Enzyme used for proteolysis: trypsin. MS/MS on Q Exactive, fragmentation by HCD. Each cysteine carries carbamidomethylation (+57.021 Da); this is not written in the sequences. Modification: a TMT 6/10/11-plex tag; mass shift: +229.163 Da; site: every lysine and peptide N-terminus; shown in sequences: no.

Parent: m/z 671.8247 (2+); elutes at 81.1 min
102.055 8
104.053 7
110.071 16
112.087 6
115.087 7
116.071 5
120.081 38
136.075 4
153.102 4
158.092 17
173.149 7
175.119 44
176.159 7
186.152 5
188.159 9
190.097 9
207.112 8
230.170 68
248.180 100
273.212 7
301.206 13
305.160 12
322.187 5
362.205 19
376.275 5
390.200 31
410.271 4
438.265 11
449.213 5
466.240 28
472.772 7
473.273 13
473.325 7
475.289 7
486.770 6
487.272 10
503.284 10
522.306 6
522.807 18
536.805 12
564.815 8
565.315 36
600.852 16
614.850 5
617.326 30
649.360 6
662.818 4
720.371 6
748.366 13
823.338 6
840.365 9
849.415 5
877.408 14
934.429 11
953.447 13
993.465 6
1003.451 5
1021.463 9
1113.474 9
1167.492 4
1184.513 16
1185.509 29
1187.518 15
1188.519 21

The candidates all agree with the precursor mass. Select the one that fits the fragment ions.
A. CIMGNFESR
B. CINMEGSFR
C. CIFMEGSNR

Select B (CINMEGSFR).

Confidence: near certain
Assignments:
175.119,y1 +R
322.187,y2 +F
466.240,y4 +GS
840.365,y7 +NME
953.447,y8 +I
390.200,b1 +C
503.284,b2 +I
617.326,b3 +N
748.366,b4 +M
877.408,b5 +E
934.429,b6 +G
1021.463,b7 +S
158.092,y1-NH3
305.160,y2-NH3
449.213,y4-NH3
823.338,y7-NH3
1003.451,b7-H2O
362.205,a1
475.289,a2
720.371,a4
849.415,a5
993.465,a7
662.818,precursor-H2O²⁺
102.055,imm. E
104.053,imm. M
112.087,imm. R-NH3
120.081,imm. F
230.170,cleaved tag